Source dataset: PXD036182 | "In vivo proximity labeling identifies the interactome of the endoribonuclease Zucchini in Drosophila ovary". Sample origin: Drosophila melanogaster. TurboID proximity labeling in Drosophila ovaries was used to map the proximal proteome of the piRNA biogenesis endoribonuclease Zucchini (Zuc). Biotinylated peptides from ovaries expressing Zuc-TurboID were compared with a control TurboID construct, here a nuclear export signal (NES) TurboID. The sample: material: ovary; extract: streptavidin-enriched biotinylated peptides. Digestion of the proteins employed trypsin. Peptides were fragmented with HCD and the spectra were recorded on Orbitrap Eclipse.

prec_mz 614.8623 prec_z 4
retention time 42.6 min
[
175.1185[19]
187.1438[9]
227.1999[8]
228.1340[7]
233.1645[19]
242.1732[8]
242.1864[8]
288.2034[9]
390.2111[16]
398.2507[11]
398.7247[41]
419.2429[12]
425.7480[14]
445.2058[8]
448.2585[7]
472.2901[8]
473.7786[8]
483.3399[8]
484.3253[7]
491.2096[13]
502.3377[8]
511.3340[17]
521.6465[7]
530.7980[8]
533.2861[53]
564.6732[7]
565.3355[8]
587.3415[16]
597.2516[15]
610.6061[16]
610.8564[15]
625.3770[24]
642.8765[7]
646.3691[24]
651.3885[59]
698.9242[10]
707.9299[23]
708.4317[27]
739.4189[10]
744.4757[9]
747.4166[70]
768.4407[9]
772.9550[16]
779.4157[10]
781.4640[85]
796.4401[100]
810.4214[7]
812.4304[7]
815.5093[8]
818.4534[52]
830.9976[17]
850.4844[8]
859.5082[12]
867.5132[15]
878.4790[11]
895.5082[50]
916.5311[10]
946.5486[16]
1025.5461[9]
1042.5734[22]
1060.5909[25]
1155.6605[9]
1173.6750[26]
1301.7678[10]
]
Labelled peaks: 175.12 = y(1); 228.13 = int IN; 242.19 = int IK; 288.20 = y(2); 390.21 = b(7)-NH3++; 398.25 = b(3); 398.72 = b(7)++; 419.24 = y(3); 448.26 = b(8)++; 472.29 = y(12)+++; 473.78 = y(8)++; 483.34 = a(4); 484.33 = int KLNK; 502.34 = int FIKL; 511.33 = b(4); 530.80 = y(9)++; 533.29 = y(4); 587.34 = y(10)++; 610.61 = p-NH3++++; 610.86 = p-NH3++++ iso1; 625.38 = b(5); 642.88 = y(11)-NH3++; 646.37 = y(5); 651.39 = y(11)++; 698.92 = b(12)++; 707.93 = y(12)++; 708.43 = y(12)++ iso1; 739.42 = b(6); 747.42 = y(6); 768.44 = a(7); 772.96 = y(13)-NH3++; 779.42 = b(7)-NH3; 781.46 = y(13)++; 796.44 = b(7); 818.45 = y(7); 831.00 = y(14)++; 859.51 = y(15)++; 867.51 = a(8); 878.48 = b(8)-NH3; 895.51 = b(8); 916.53 = y(16)++; 946.55 = y(8); 1025.55 = b(9)-NH3; 1042.57 = b(9); 1060.59 = y(9); 1155.66 = b(10); 1173.68 = y(10); 1301.77 = y(11)
Suggested sequence: LRQINNGVFIKLNKATINMLR, probability 0.99
PTMs: none
Molecular formula: C109H190N34O28S
Monoisotopic mass: 2455.4210 Da
Backbone bonds with an ion: 18 of 20
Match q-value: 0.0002
Protein: Large ribosomal subunit protein uL30 (RpL7, P32100)
Species: Drosophila melanogaster